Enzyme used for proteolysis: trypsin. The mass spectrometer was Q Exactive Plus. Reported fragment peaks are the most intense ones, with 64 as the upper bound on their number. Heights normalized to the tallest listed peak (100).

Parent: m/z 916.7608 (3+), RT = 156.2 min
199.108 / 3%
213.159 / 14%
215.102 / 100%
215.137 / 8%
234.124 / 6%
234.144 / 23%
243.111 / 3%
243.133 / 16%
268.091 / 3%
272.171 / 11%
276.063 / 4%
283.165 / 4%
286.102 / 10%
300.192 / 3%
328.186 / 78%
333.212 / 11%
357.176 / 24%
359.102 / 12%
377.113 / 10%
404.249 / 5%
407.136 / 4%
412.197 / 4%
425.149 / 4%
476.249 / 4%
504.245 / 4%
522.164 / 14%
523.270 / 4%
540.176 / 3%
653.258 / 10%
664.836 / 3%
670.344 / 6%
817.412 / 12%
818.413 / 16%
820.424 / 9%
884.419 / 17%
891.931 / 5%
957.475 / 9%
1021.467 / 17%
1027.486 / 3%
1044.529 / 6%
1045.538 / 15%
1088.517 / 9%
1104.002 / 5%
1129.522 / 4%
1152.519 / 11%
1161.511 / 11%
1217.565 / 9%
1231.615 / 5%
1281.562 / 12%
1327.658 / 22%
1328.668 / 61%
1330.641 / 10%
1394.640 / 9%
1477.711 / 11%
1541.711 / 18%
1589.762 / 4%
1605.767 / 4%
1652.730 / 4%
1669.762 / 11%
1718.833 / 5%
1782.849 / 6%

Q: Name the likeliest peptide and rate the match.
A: DVLVDC[Carbamidomethyl]TYLQFLEMHGEM[Oxidation]FAVSK
Estimated probability: 99%
Not ruled out: none found

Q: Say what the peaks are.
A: 213.159 = int(VL); 215.102 = b_2+; 215.137 = int(LE-CO); 234.144 = y_2+; 243.133 = int(LE); 276.063 = int(DC[Carbamidomethyl]); 300.192 = a_3+; 328.186 = b_3+; 333.212 = y_3+; 359.102 = int(DC[Carbamidomethyl]T-H2O); 377.113 = int(DC[Carbamidomethyl]T); 404.249 = y_4+; 407.136 = int(C[Carbamidomethyl]TY-H2O); 425.149 = int(C[Carbamidomethyl]TY); 540.176 = int(DC[Carbamidomethyl]TY); 884.419 = y_8+; 891.931 = y_15++; 957.475 = y_9-CH4SO+; 1021.467 = y_9+; 1088.517 = y_10-CH4SO+; 1104.002 = y_18++; 1152.519 = y_10+; 1161.511 = y_19++; 1217.565 = y_11-CH4SO+; 1281.562 = y_11+; 1330.641 = y_12-CH4SO+; 1394.640 = y_12+; 1477.711 = y_13-CH4SO+; 1541.711 = y_13+; 1605.767 = y_14-CH4SO+; 1652.730 = y_14-NH3+; 1669.762 = y_14+; 1782.849 = y_15+